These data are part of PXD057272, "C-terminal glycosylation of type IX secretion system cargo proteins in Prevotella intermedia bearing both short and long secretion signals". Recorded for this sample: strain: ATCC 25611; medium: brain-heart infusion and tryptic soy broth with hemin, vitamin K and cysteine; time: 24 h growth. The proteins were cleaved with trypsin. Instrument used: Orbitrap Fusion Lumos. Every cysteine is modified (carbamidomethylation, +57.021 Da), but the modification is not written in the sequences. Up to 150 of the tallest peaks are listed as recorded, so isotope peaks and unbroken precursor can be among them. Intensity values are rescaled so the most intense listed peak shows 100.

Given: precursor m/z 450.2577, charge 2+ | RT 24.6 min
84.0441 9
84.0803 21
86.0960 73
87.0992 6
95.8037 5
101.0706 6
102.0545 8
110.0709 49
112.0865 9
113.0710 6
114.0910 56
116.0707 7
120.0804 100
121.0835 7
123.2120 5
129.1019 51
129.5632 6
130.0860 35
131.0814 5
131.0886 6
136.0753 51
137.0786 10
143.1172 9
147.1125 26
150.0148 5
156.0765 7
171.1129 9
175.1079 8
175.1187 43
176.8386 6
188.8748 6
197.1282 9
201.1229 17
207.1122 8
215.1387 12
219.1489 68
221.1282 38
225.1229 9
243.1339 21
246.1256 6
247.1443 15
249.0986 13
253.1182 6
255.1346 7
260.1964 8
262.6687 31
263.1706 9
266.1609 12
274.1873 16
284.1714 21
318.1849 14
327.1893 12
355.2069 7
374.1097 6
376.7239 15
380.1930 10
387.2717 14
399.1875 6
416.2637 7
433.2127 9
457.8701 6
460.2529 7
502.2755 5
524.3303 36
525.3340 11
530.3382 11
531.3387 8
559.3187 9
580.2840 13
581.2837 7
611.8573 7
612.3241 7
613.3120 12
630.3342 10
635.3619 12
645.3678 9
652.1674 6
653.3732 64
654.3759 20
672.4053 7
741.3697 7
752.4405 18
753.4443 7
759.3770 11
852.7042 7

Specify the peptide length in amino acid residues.
Its length is 7 residues.

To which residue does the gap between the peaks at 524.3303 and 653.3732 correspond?
They sit 129.0429 apart, and that matches glutamate (E) (residue mass 129.0426).

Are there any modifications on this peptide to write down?
No.

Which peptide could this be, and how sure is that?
{"FVEHIVR": "99%"}

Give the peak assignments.
y1 = 175.12; y2 = 274.19; y3 = 387.27; y4 = 524.33; y4++ = 262.67; y5 = 653.37; y5++ = 327.19; y6 = 752.44; y6++ = 376.72; b2 = 247.14; y5-H2O = 635.36; y5-H2O++ = 318.18; a2 = 219.15; EHI internal = 380.19; imm(E-H2O) = 84.04; imm(L/I) = 86.10; imm(E) = 102.05; imm(H) = 110.07; imm(R-NH3) = 112.09; imm(F) = 120.08; imm(L/I) 13C = 87.10; imm(F) 13C = 121.08; y4++ 13C = 263.17; y4 13C = 525.33; y5 13C = 654.38; y6 13C = 753.44

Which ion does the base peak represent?
The ion at m/z 120.0804 is imm(F), corresponding to the immonium ion of phenylalanine.